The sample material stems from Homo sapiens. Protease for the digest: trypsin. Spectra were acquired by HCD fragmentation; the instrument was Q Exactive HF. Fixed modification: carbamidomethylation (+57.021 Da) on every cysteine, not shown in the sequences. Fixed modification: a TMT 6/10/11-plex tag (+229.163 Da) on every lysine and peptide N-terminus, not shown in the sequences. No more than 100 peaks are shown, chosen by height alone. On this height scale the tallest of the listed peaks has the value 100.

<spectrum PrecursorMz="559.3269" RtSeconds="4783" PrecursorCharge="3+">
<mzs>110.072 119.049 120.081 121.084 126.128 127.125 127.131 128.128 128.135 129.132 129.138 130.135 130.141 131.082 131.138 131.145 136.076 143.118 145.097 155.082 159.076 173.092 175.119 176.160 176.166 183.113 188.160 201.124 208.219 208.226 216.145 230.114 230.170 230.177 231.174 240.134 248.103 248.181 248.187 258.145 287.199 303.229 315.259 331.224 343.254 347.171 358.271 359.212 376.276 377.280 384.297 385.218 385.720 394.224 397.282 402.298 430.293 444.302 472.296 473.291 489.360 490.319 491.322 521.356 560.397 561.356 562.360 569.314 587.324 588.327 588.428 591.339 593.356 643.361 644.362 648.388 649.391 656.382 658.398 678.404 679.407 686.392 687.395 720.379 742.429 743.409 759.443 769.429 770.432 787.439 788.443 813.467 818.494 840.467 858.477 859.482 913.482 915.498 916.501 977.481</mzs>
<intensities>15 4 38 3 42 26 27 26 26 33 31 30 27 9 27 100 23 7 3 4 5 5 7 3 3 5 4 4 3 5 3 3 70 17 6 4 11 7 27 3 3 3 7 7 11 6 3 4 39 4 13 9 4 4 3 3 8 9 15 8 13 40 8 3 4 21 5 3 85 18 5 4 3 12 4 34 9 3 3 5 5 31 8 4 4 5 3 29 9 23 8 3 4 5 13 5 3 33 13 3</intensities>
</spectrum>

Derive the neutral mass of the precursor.
Result 1674.959 Da; calc: (m/z − 1.00728) × 3.

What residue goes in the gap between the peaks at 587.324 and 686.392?
Observed 99.068, residue mass 99.068, matched to valine (V).

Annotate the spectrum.
126.13 reporter | 127.13 reporter | 127.13 reporter | 128.13 reporter | 128.14 reporter | 129.13 reporter | 129.14 reporter | 130.14 reporter | 130.14 reporter | 131.08 internal SA-CO | 131.14 reporter | 131.15 reporter | 145.10 internal TA-CO | 155.08 internal TA-H2O | 159.08 internal SA | 173.09 internal TA | 183.11 internal VT-H2O | 201.12 internal VT | 230.11 internal TAG | 230.17 whole tag | 231.17 whole tag isotope | 240.13 internal GLS-H2O | 258.15 internal GLS | 315.26 a(1) | 343.25 b(1) | 376.28 y(1) | 377.28 y(1) isotope | 444.30 a(2) | 472.30 b(2) | 473.29 y(2)-NH3 | 490.32 y(2) | 491.32 y(2) isotope | 561.36 y(3) | 562.36 y(3) isotope | 569.31 b(3)-H2O | 587.32 b(3) | 588.33 b(3) isotope | 648.39 y(4) | 649.39 y(4) isotope | 658.40 a(4) | 686.39 b(4) | 687.40 b(4) isotope | 759.44 a(5) | 769.43 b(5)-H2O | 770.43 b(5)-H2O isotope | 787.44 b(5) | 788.44 b(5) isotope | 818.49 y(6) | 840.47 b(6)-H2O | 858.48 b(6) | 859.48 b(6) isotope | 915.50 b(7) | 916.50 b(7) isotope

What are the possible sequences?
IEDVTAGLSANK
Chance of being right: 0.99